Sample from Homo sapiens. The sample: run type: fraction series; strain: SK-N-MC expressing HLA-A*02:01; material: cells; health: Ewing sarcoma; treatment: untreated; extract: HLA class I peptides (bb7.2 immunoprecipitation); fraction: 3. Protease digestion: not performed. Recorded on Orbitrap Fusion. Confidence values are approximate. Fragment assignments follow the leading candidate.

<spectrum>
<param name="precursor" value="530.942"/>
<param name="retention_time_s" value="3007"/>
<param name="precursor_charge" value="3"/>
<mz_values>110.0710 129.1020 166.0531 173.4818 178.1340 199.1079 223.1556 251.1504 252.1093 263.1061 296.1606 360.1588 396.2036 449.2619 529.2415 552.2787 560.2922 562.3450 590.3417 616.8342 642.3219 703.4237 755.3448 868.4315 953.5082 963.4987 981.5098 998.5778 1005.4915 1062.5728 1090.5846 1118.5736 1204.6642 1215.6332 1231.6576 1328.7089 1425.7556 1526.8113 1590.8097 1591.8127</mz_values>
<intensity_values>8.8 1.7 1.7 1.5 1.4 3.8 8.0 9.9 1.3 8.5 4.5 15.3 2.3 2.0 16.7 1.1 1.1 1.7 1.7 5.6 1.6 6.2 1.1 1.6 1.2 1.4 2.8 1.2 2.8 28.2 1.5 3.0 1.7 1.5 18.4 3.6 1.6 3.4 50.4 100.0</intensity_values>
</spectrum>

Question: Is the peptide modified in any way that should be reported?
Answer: Yes - oxidation on M13.

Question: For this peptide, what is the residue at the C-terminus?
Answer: M, methionine.

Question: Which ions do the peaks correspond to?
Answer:
166.05,y(1)
263.11,y(2)
360.16,y(3)
1062.57,y(9)
251.15,b(2)
529.24,b(4)
868.43,b(7)
1005.49,b(8)
1118.57,b(9)
1231.66,b(10)
1328.71,b(11)
1425.76,b(12)
199.11,y(2)-CH4SO
296.16,y(3)-CH4SO
998.58,y(9)-CH4SO
396.20,b(3)-H2O
223.16,a(2)
1090.58,a(9)
1590.81,p
590.34,int. PKNHI
703.42,int. PKNHIL
110.07,immonium H

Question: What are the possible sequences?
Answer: HLYDPKNHILPPM(ox), 99%

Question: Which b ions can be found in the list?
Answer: b2, b4, b7, b8, b9, b10, b11 and b12.